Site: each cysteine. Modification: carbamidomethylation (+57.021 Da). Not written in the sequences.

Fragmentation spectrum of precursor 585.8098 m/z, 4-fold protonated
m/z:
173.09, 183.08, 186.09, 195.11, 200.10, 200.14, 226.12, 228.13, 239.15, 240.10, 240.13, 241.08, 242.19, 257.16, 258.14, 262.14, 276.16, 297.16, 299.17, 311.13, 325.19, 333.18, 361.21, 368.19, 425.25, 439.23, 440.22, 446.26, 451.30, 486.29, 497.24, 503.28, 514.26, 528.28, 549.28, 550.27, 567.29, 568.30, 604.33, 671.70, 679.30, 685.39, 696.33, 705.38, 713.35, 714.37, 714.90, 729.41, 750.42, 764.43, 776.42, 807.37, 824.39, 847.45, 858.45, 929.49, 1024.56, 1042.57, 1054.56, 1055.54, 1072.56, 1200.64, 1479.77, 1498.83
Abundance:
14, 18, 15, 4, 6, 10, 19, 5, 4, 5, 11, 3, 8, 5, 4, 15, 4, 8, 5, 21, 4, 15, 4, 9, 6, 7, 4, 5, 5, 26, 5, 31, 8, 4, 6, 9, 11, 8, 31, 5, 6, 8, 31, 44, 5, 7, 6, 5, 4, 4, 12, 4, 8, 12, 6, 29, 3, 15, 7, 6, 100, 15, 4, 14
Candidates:
- EAQKQEQANIKPQAATTGLADK, probability 0.99
Modified residues: none | Theoretical neutral mass: 2339.2081 Da | Precursor mass error: +0.9 ppm | Explained intensity: 70% | Source protein: Putative zinc-finger domain-containing protein (SMACR_01242, A0A8S8ZDA1) | Species: Sordaria macrospora | Observed mass: 2339.210 Da | Order taken from the database: E1-Q7, A8-I10, P12-Q13, D21-K22
Fragment assignments: 1072.56 -> y11 | 705.38 -> y7 | 604.33 -> y6 | 696.33 -> b6-18 | 503.28 -> y5 | 311.13 -> b3-18 | 226.12 -> internal PQ | 183.08 -> b2-18 | 262.14 -> y2 | 1200.64 -> y12 | 333.18 -> y3 | 186.09 -> internal AN | 1498.83 -> y15 | 173.09 -> a2 | 847.45 -> y9 | 776.42 -> y8 | 567.29 -> b5-18 | 200.14 -> internal NI-28 | 368.19 -> internal PQAA | 297.16 -> internal PQA | 514.26 -> internal QKQE | 824.39 -> b7-18 | 1054.56 -> y11-18 | 439.23 -> b4-18 | 425.25 -> internal KPQA | 200.10 -> internal AQ | 1055.54 -> y11-17 | 228.13 -> internal NI | 299.17 -> internal ANI | 446.26 -> y4 | 257.16 -> internal QK | 528.28 -> y11-17^2+ | 440.22 -> b4-17
Looks chimeric with: KLAEGSVPLEK (2+, m/z 585.84): 242.19 -> b2 | 276.16 -> y2 | 486.29 -> y4 | 685.39 -> b7 | 729.41 -> y7 | 858.45 -> y8 | 929.49 -> y9 | 1042.57 -> y10

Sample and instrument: The sample was prepared from Sordaria macrospora. The sample: strain: R19027 (wild type); genotype: wild type; genome: PRJNA391581; material: mycelium; time: 7 days; medium: BMM liquid medium; method: trypsin digestion, pH 8. Protein cleavage by trypsin.